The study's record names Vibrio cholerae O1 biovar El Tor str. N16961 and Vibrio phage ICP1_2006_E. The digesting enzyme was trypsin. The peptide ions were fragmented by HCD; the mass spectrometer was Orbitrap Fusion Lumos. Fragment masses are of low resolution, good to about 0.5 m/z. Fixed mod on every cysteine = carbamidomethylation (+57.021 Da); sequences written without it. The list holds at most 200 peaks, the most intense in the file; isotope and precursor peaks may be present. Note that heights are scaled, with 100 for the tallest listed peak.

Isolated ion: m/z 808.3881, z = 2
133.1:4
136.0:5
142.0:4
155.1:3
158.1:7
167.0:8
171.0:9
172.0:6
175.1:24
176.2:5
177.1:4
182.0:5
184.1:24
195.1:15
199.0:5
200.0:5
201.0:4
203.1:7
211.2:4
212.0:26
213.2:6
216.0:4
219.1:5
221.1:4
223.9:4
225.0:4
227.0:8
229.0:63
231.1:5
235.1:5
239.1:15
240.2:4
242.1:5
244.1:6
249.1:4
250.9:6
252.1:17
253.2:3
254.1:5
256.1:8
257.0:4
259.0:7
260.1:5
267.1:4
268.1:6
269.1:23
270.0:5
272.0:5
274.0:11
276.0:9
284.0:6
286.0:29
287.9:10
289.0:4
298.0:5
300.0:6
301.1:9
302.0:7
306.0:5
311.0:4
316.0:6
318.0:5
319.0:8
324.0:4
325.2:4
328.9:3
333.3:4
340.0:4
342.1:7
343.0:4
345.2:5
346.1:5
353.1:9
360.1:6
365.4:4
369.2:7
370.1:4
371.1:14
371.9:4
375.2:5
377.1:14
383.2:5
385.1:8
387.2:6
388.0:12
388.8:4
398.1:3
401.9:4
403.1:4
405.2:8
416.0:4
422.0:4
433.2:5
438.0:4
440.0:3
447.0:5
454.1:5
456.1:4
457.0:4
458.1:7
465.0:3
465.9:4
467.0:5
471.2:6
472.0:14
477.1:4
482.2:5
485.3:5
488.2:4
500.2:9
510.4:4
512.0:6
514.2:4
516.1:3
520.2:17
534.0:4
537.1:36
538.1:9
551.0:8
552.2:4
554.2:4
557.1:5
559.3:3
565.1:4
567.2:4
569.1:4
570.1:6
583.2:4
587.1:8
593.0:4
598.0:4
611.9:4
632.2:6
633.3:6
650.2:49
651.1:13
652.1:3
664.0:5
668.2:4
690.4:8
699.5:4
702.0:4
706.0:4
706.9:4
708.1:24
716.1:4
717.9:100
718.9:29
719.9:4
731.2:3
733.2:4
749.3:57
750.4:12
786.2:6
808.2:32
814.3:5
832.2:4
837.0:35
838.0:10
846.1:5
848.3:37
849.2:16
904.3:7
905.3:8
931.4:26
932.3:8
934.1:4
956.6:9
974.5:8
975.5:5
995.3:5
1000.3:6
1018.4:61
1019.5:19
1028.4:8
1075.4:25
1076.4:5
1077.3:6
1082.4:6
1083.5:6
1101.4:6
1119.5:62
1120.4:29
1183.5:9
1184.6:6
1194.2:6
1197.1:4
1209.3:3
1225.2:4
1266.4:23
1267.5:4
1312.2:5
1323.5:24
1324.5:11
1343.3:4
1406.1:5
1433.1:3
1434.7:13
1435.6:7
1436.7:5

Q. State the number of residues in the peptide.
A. Peptide length = 14 residues.

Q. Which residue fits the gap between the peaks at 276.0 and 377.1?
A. The residue matching the gap of 101.1 is threonine (T), residue mass 101.0.

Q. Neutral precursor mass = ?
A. That works out to 1614.762 Da: (m/z − 1.00728) × 2.

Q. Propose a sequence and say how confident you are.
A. NNGFTSM(ox)VVLCTTR
Reliability: 99%
Other possibilities: -

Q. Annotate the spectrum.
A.
y1	175.1
y2	276.0
y3	377.1
y4	537.1
y5	650.2
y6	749.3
y7	848.3
y9	1082.4
y10	1183.5
b2	229.0
b3	286.0
b4	433.2
y2-NH3	259.0
y3-NH3	360.1
y4-NH3	520.2
y5-H2O	632.2
b2-NH3	212.0
b3-H2O	268.1
b3-NH3	269.1
b4-NH3	416.0
b12-NH3	1323.5
y4 iso1	538.1
y5 iso1	651.1
y6 iso1	750.4
y10 iso1	1184.6
b12-NH3 iso1	1324.5

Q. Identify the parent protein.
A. Putative major head protein (ORF122, F1D1E5, Vibrio phage), residues 198 to 211.

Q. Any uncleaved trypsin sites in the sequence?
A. No missed cleavages.